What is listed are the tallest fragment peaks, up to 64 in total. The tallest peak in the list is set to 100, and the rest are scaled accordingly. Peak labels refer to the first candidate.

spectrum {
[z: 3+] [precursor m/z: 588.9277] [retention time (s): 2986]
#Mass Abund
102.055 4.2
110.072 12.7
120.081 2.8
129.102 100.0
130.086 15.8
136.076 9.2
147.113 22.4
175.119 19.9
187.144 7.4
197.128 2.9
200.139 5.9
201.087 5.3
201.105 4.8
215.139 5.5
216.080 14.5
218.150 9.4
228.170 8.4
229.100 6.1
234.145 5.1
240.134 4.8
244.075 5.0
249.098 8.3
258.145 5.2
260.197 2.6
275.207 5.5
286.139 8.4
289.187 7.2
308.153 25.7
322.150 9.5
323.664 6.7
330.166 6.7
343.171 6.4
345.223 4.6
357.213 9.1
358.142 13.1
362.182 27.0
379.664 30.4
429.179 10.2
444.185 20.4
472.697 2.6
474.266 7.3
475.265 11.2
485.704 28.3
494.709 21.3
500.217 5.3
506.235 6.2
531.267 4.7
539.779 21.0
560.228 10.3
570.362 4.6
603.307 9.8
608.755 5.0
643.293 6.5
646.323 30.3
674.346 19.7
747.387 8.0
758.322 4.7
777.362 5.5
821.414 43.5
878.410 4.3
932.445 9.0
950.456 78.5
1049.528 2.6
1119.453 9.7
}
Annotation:
y1 +K	147.11
y2 +A	218.15
y3 +A	289.19
y6 +PME	646.32
y6^2	323.66
y7 +M	777.36
y8 +T	878.41
b3 +ARD	343.17
b4 +Y	506.24
b5 +H	643.29
b5^2	322.15
b6 +D	758.32
b6^2	379.66
b7^2 +E	444.19
b8^2 +T	494.71
b9 +M	1119.45
b9^2	560.23
b10^2 +P	608.76
y1-H2O	129.10
y1-NH3	130.09
y2-H2O	200.14
y4-NH3^2	201.11
b8-H2O^2	485.70
internal PME	358.14
internal PMEA	429.18
internal PMEAA	500.22
immonium E	102.06
immonium H	110.07
immonium Y	136.08
Proposed peptides:
1) ARDYHDETMPMEAAK [confident]
PTMs: none | Chemical formula: C73H113N21O26S2 | Calculated mass: 1763.7607 Da | Explained intensity: 51% | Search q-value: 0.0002 | Order not fixed by the main ion series: A1-D3, M11-E12

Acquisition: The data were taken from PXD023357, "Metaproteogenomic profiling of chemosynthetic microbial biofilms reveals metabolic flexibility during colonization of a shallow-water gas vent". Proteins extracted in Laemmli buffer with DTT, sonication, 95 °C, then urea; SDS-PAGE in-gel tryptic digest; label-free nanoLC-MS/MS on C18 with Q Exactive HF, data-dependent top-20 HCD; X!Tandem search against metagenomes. Sample details: organism: microbial mat metagenome (Epsilon- and Gammaproteobacteria); material: filamentous microbial biofilm; setting: shallow-water marine gas vent, about 3 m depth; extract: total protein, Laemmli buffer and urea, in-gel trypsin digest; method: label-free nanoLC-MS/MS, C18, Q Exactive HF, data-dependent acquisition. The peptides come from proteins digested with trypsin.